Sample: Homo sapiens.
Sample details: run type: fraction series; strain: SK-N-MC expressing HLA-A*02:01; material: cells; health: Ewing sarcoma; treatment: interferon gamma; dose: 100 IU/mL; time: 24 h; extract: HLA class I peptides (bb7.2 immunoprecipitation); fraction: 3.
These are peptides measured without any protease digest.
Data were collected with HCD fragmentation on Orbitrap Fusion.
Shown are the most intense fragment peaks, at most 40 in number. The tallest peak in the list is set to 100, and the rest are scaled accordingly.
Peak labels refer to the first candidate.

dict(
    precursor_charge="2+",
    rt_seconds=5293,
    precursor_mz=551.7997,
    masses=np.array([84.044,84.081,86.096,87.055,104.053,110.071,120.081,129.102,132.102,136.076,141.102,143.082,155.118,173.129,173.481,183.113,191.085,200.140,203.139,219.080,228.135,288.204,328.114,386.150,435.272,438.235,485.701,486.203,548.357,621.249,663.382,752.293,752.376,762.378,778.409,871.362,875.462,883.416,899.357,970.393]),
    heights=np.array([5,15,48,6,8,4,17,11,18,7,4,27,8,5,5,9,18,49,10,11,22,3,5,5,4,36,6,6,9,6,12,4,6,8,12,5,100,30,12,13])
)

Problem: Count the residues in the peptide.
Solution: Peptide length = 9 residues.

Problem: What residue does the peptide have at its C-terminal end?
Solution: L/I = leucine or isoleucine.

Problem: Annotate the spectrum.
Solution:
132.102	y1 +I
288.204	y2 +R
548.357	y4 +FL
663.382	y5 +D
778.409	y6 +D
875.462	y7 +P
438.235	y7^2
228.135	b2 +NL
87.055	a1
200.140	a2
328.114	int. PDD
86.096	L/I immonium
120.081	F immonium

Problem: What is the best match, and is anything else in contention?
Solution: NLPDDFLRI
Chance of being right: 0.99
Probable second peptide in the scan: SMMDRMFAL, 2+, precursor 551.25. Ions: y2 203.139, b2 219.080, b5 621.249, b6 752.293, y6 752.376, y7 883.416, b7 899.357, b8 970.393